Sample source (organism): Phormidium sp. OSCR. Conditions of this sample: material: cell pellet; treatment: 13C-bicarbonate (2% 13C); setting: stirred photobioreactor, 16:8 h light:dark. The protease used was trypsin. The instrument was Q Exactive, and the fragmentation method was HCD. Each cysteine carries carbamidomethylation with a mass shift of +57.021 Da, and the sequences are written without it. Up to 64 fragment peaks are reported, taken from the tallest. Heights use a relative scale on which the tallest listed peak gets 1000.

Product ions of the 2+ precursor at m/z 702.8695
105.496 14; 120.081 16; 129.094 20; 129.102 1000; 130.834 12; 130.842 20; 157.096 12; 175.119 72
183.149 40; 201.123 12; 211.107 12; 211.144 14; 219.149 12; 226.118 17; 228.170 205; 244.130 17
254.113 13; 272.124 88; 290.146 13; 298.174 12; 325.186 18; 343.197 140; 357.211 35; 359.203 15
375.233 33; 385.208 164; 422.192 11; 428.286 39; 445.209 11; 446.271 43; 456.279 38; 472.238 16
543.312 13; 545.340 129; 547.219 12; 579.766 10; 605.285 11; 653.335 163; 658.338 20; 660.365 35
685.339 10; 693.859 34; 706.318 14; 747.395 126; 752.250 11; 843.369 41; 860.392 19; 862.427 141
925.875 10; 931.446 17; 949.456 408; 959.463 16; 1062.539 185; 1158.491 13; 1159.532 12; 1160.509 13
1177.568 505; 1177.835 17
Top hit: VKDLSDSDVASLR
Confidence: almost certain
Mods: none; Calculated monoisotopic mass: 1403.7256 Da; Cleavages seen: 11 of 12; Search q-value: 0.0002; Measured neutral mass: 1403.724 Da; Order taken from the database: S11-L12
Matched peaks:
105.496 14 n/a; 120.081 16 n/a; 129.094 20 n/a; 129.102 1000 n/a; 130.834 12 n/a; 130.842 20 n/a; 157.096 12 n/a; 175.119 72 y1
183.149 40 n/a; 201.123 12 int(LS); 211.107 12 n/a; 211.144 14 b2-17; 219.149 12 n/a; 226.118 17 n/a; 228.170 205 b2; 244.130 17 int(KD)
254.113 13 n/a; 272.124 88 n/a; 290.146 13 n/a; 298.174 12 n/a; 325.186 18 b3-18; 343.197 140 b3; 357.211 35 int(KDL); 359.203 15 n/a
375.233 33 y3; 385.208 164 n/a; 422.192 11 b8-17^2+; 428.286 39 a4; 445.209 11 n/a; 446.271 43 y4; 456.279 38 b4; 472.238 16 n/a
543.312 13 b5; 545.340 129 y5; 547.219 12 n/a; 579.766 10 n/a; 605.285 11 n/a; 653.335 163 y12^2+; 658.338 20 b6; 660.365 35 y6
685.339 10 n/a; 693.859 34 parent-18^2+; 706.318 14 n/a; 747.395 126 y7; 752.250 11 n/a; 843.369 41 b8-17; 860.392 19 b8; 862.427 141 y8
925.875 10 n/a; 931.446 17 y9-18; 949.456 408 y9; 959.463 16 b9; 1062.539 185 y10; 1158.491 13 n/a; 1159.532 12 n/a; 1160.509 13 n/a
1177.568 505 y11; 1177.835 17 n/a